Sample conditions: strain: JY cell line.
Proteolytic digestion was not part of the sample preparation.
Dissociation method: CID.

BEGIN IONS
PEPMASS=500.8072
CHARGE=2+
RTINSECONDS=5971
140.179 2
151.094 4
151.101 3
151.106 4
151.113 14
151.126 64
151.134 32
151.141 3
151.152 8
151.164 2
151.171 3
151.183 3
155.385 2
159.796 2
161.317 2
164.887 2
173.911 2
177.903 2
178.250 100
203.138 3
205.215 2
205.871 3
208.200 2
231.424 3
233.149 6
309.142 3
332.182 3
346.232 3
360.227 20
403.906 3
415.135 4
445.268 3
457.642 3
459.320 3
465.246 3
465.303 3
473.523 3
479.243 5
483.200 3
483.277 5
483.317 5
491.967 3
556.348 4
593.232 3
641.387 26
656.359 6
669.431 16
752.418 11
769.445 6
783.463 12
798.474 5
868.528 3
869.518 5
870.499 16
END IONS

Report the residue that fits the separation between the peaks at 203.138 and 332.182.
The step is 129.044; glutamate (E) has residue mass 129.043 and matches it.

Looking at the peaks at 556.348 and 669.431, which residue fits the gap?
Here the gap is 113.083, a match for leucine or isoleucine (L/I) with its residue mass of 113.084.

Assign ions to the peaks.
203.14 y2 +AL | 332.18 y3 +E | 445.27 y4 +L | 641.39 y6 +PV | 360.23 b3 +FLV | 556.35 b5 +PV | 669.43 b6 +L | 798.47 b7 +E | 869.52 b8 +A

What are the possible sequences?
1) FLVPVLEAL (confidence 99%)

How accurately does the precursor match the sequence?
We calculate m/z 500.8075, so the error is -0.6 ppm.

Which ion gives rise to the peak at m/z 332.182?
mz=332.182; ion=y3; description=the last 3 residues (EAL), charge 1+

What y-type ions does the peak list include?
y2, y3, y4 and y6.

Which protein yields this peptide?
Probable ATP-dependent RNA helicase DDX10 (DDX10, Q13206), residues 123 to 131.